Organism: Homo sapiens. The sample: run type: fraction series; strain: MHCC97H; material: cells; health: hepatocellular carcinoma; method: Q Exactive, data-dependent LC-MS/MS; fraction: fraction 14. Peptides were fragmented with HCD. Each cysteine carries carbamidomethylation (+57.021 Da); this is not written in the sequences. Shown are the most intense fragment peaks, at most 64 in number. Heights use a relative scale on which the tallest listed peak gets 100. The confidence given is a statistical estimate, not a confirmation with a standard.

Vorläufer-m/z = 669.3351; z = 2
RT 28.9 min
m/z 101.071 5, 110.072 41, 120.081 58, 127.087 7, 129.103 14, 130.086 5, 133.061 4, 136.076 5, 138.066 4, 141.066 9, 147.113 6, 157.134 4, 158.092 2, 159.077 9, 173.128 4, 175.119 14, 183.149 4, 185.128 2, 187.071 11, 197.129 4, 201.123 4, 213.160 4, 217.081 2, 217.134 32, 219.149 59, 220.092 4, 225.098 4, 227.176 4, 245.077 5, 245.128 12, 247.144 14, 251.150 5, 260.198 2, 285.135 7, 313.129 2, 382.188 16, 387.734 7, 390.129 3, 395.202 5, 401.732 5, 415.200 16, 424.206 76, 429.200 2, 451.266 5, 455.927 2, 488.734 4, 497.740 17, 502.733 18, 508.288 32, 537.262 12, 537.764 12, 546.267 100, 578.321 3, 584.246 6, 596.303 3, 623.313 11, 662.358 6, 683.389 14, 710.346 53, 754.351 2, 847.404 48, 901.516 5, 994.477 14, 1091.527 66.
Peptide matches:
1) FVPFHSDLGYR	99%
Mods: none
Share of listed intensity explained: 79%
Cleavages seen: 8 of 10
Order taken from the database: F1-V2, G9-Y10
Assignments: 110.072 H immonium, 120.081 F immonium, 136.076 Y immonium, 158.092 y1-NH3+, 175.119 y1+, 197.129 int VP, 217.134 int PF-CO, 219.149 a2+, 225.098 int HS, 245.128 int PF, 247.144 b2+, 285.135 int FH, 382.188 int PFH, 395.202 y3+, 415.200 y7-H2O++, 424.206 y7++, 488.734 y8-H2O++, 497.740 y8++, 508.288 y4+, 537.262 y9-H2O++, 537.764 y9-H2O++ M+1, 546.267 y9++, 584.246 int PFHSD, 623.313 y5+, 710.346 y6+, 847.404 y7+, 994.477 y8+, 1091.527 y9+